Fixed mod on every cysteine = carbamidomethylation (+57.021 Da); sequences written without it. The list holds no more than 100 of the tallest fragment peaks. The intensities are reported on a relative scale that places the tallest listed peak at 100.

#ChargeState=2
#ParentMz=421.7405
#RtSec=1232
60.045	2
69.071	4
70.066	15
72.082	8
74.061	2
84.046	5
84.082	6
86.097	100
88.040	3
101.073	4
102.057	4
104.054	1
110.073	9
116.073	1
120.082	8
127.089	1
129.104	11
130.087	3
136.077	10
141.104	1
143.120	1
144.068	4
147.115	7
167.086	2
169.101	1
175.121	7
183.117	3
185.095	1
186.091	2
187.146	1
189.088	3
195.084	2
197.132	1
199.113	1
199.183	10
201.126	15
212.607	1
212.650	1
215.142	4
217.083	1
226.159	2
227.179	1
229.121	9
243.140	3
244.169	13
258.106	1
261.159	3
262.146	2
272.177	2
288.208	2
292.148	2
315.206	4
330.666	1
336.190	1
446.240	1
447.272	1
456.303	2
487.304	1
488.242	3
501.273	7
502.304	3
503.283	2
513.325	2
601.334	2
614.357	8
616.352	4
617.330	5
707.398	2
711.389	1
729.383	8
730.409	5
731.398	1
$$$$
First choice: IDIGEAPK
Conf.: 99%
Calculated monoisotopic mass: 841.4545 Da
Explained intensity: 59%
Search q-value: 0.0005
Neutral mass: 841.466 Da
Residues whose order the peaks leave open: G4-E5
Fragment annotation:
- immonium P, 70.066
- immonium E-H2O, 84.046
- immonium K-NH3, 84.082
- immonium L/I, 86.097
- immonium D, 88.040
- immonium E, 102.057
- y1-H2O, 129.104
- y1-NH3, 130.087
- y1, 147.115
- a2, 201.126
- y2-H2O, 226.159
- b2, 229.121
- y2, 244.169
- y3, 315.206
- y5, 501.273
- y6, 614.357
- y7, 729.383

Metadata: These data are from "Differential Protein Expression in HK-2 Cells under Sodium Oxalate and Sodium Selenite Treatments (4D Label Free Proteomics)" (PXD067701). Sample organism: Homo sapiens. Conditions of this sample: strain: HK-2; material: cells; treatment: sodium oxalate. Digestion enzyme: trypsin. Spectra from Q Exactive, fragmentation method HCD.